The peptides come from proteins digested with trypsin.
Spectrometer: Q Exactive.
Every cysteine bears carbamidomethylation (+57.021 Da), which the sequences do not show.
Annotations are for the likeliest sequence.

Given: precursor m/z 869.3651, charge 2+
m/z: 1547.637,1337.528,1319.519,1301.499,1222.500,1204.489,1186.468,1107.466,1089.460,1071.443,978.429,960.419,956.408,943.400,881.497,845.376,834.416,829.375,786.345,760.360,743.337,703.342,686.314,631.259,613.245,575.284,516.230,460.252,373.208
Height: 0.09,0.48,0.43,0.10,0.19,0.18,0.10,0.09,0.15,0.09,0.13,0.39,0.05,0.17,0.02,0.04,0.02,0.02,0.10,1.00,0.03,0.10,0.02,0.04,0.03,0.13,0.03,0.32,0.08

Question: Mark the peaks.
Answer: 460.252 = y_4+, 575.284 = y_5+, 703.342 = y_6+, 760.360 = y_7+, 978.429 = y_8+, 1107.466 = y_9+, 1222.500 = y_10+, 1337.528 = y_11+, 516.230 = b_5+, 631.259 = b_6+, 686.314 = y_6-NH3+, 743.337 = y_7-NH3+, 960.419 = y_8-H2O+, 1089.460 = y_9-H2O+, 1204.489 = y_10-H2O+, 1319.519 = y_11-H2O+, 1547.637 = y_13-H2O+, 613.245 = b_6-H2O+

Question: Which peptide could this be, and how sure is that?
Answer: ATDIDDEW[Dioxidation]GQDGVER
How sure: very likely, 90%

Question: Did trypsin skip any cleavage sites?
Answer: The peptide contains none.

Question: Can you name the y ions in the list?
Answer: y4, y5, y6, y7, y8, y9, y10 and y11.

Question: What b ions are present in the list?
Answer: b5 and b6.

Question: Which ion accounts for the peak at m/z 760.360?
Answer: You are looking at y_7+ at m/z 760.360, which corresponds to the last 7 residues (GQDGVER), charge 1+.